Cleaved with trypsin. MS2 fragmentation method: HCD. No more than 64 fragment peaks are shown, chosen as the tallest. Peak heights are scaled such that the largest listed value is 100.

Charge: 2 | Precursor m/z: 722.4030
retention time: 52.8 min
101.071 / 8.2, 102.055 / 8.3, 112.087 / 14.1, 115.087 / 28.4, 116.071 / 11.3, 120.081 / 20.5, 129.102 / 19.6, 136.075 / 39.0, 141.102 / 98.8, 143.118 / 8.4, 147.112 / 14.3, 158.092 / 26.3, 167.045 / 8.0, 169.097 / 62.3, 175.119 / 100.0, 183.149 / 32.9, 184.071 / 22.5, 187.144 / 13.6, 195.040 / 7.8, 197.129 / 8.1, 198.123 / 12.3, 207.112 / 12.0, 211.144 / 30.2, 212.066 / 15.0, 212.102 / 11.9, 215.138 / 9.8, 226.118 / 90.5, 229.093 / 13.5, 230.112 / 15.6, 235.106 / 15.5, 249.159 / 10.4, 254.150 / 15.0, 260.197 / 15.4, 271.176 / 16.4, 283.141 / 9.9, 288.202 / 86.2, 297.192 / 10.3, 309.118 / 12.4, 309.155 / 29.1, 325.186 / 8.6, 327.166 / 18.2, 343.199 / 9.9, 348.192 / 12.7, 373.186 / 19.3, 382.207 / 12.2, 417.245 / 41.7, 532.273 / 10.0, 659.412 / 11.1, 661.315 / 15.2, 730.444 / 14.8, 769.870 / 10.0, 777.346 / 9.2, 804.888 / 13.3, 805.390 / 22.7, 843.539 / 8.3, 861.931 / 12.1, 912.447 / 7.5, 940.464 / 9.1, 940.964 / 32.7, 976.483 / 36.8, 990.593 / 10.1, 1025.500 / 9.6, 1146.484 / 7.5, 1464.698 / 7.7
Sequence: NNPQFLAGAASILK
Est. probability: 90%
PTMs: none
Molecular formula: C65H106N18O19
Theoretical neutral mass: 1442.7882 Da
Mass error: +2.3 ppm
Matched intensity: 12%
Bond coverage: 7 of 13
Order taken from the database: P3-Q4, G8-I12
Assignments: 147.112: y(1), 260.197: y(2), 659.412: y(7), 730.444: y(8), 843.539: y(9), 990.593: y(10), 229.093: b(2), 129.102: y(1)-H2O, 212.066: b(2)-NH3, 309.118: b(3)-NH3, 101.071: imm. Q, 120.081: imm. F